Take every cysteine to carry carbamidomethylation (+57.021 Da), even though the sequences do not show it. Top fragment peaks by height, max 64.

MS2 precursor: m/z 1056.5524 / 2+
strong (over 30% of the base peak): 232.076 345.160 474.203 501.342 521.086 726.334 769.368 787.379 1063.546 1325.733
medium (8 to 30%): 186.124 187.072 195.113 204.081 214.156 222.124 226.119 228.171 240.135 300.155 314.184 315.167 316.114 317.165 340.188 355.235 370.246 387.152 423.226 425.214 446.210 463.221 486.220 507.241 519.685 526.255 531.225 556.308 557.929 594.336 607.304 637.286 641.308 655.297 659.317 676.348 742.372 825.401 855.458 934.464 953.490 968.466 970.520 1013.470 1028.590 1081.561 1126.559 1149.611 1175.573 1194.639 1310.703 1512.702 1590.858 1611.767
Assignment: CALEGKQPEIGEEAVKQLL
Reliability: very strong
Next best: -
PTMs: only the fixed ones | Molecular formula: C91H154N24O31S | Error: -1.4 ppm | Cleavages seen: 11 of 18 | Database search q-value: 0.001 | Precursor neutral mass: 2111.090 Da
Annotated peaks:
* 186.124 = int. GK
* 187.072 = int. EG
* 204.081 = a2
* 226.119 = int. QP
* 228.171 = int. VK
* 232.076 = b2
* 300.155 = int. LEG
* 314.184 = int. GKQ
* 315.167 = int. EGK
* 316.114 = int. GEE
* 317.165 = a3
* 340.188 = int. PEI
* 345.160 = b3
* 355.235 = y3-H2O
* 370.246 = int. KQL
* 387.152 = int. GEEA
* 446.210 = a4
* 474.203 = b4
* 501.342 = y4
* 507.241 = b9 2+
* 526.255 = int. PEIGE
* 531.225 = b5
* 641.308 = b6-H2O
* 655.297 = int. PEIGEE
* 659.317 = b6
* 769.368 = b7-H2O
* 787.379 = b7
* 934.464 = b17 2+
* 1013.470 = b9
* 1126.559 = b10
* 1325.733 = y12
* 1512.702 = b14
* 1611.767 = b15

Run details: The biological material was derived from Caenorhabditis elegans. Sample details: strain: syp-4::ha(ie29); gfp::cosa-1(meIs8); genotype: HA-tagged SYP-4, GFP-tagged COSA-1; material: meiotic nuclei from germline; time: young adult (48 hours after L1); medium: peptone-enriched nematode growth medium with E. coli OP50; treatment: bait: anti-HA antibody (SYP-4::HA); extract: anti-HA immunoprecipitation, in-gel digestion. Digested with chymotrypsin.